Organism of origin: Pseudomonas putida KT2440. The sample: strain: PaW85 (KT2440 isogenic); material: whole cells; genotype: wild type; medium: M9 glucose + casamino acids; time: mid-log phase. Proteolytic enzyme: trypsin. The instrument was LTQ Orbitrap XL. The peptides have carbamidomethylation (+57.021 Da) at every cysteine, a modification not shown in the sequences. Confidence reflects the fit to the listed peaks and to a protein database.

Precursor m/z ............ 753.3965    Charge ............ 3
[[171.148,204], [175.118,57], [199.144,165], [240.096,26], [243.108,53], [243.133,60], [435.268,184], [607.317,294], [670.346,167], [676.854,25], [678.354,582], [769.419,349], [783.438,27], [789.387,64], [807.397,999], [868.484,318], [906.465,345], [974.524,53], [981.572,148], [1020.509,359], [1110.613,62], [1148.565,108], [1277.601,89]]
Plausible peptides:
#1 VVDGKGNVVLEQNVEAGDIFR (confident)
Mods: none; Elemental formula: C98H160N28O33; Explained intensity: 98%; Bond coverage: 13 of 20; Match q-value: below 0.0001; Protein: Isocitrate dehydrogenase [NADP] (idh, Q88FS1); Position in protein: 438-458; Taxon: Pseudomonas putida
Fragment assignments: 171.15 = a_2+; 175.12 = y_1+; 199.14 = b_2+; 243.11 = QN internal; 243.13 = LE internal; 435.27 = y_3+; 607.32 = y_5+; 670.35 = b_7+; 676.85 = b_13++; 678.35 = y_6+; 769.42 = b_8+; 789.39 = y_7-H2O+; 807.40 = y_7+; 868.48 = b_9+; 906.47 = y_8+; 981.57 = b_10+; 1020.51 = y_9+; 1110.61 = b_11+; 1148.57 = y_10+; 1277.60 = y_11+